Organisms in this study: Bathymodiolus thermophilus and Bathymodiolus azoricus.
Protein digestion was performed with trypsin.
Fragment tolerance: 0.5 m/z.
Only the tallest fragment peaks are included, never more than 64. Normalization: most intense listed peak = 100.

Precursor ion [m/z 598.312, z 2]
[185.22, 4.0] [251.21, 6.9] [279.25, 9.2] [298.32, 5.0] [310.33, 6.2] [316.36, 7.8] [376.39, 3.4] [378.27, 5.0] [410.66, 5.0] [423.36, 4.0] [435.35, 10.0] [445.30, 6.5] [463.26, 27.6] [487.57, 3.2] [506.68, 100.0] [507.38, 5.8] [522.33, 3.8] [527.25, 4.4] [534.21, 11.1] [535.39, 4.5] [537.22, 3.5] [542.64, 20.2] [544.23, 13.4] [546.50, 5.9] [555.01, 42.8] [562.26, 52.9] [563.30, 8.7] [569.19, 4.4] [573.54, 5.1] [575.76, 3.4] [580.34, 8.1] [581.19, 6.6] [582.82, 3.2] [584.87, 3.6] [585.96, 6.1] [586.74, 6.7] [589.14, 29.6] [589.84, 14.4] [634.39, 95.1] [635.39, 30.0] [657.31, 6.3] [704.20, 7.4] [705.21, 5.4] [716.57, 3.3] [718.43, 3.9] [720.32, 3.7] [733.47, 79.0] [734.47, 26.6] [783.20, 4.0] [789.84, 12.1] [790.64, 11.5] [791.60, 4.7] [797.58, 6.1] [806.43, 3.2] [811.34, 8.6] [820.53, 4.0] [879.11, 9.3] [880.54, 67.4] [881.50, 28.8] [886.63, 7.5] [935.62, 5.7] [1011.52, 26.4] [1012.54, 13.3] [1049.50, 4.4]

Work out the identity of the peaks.
y2	310.33
y3	423.36
y4	537.22
y5	634.39
y6	733.47
y7	880.54
y8	1011.52
y8^2	506.68
y9^2	555.01
b2	185.22
b4	463.26
b5	562.26
b8	886.63
b9	1049.50
b4-H2O	445.30
b5-H2O	544.23
prec-H2O^2	589.14
b5 iso1	563.30
y5 iso1	635.39
y6 iso1	734.47
y7 iso1	881.50
y8 iso1	1012.54

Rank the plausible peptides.
#1 SPMFVPNIYK: high, 99%